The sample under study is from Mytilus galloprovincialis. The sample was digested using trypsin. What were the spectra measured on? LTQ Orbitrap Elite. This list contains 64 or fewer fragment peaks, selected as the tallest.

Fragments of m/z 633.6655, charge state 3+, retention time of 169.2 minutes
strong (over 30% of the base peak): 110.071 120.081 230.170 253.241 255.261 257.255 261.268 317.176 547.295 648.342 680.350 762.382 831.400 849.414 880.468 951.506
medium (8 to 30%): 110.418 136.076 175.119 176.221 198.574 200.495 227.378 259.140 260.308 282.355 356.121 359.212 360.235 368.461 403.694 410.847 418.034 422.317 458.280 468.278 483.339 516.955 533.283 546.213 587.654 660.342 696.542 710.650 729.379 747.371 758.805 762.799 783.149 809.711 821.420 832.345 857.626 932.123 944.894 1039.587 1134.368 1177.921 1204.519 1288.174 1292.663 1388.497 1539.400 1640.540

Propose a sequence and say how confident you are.
(+229.16)-ETSTNSVASIFAWTR - high

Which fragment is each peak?
y8 (951.506), b6 (849.414), y5 (680.350), y7 (880.468), cleaved tag (230.170), b6-H2O (831.400), b5 (762.382), b3 (547.295), imm(F) (120.081), b4 (648.342), y1 (175.119), a6 (821.420), y4 (533.283), b1 (359.212), y2-NH3 (259.140)

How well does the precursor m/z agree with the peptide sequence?
Calc. m/z 633.6652, error +0.5 ppm.

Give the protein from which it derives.
isocitrate dehydrogenase (NADP(+)) (MGAL_10B082744, A0A8B6C864), residues 348 to 362.